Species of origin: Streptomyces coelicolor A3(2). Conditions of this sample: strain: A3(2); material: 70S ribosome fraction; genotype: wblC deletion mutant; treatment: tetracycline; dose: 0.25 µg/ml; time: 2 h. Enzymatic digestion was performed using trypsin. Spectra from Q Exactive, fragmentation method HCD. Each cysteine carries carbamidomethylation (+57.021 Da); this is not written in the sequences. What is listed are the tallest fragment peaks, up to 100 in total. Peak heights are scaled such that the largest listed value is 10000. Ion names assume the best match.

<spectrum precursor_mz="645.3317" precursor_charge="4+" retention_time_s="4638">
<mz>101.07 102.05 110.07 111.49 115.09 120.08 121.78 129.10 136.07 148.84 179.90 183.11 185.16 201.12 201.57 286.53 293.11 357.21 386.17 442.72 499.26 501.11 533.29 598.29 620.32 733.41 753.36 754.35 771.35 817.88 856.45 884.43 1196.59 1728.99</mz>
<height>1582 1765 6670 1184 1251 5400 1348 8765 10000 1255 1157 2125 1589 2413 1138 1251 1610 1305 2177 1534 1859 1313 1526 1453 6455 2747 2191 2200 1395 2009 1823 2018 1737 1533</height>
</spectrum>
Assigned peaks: 533.29 y5, 620.32 y6, 733.41 y7, 771.35 b6, 386.17 b6²⁺, 884.43 b7, 442.72 b7²⁺, 499.26 b8²⁺, 753.36 b12²⁺, 129.10 y1-H2O, 357.21 y3-H2O, 1196.59 b10-NH3, 598.29 b10-H2O²⁺, 183.11 internal LS-H2O, 201.12 internal LS, 293.11 internal YE, 101.07 Imm-Q, 102.05 Imm-E, 110.07 Imm-H, 136.07 Imm-Y
Best hit: ARHDYQILDTYEAGLVLSGTEVK
Probability correct: 0.90
Mods: none; Molecular formula: C114H180N30O38; Calculated mass: 2577.3075 Da; Error: -3.8 ppm; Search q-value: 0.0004; Protein's organism: Streptomyces coelicolor; Observed mass: 2577.298 Da